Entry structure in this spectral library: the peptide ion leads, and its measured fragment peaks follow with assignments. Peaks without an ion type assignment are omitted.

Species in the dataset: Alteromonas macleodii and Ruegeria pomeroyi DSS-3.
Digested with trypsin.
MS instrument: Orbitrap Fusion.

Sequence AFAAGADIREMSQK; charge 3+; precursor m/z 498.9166
[
1134.555 (9) "y10"
1006.493 (7) "y8"
989.462 (6) "y8-NH3"
891.470 (10) "y7"
778.389 (4) "y6"
638.818 (36) "y12²⁺"
605.265 (7) "y5-NH3"
603.300 (28) "y11²⁺"
567.782 (21) "y10²⁺"
446.239 (20) "y7²⁺"
362.202 (7) "y3"
315.130 (5) "internal AGAD"
290.149 (15) "b3"
258.144 (9) "y2-NH3"
244.092 (5) "internal GAD"
219.113 (48) "b2"
200.103 (11) "internal AAG"
191.118 (100) "a2"
]
Est. probability: 99%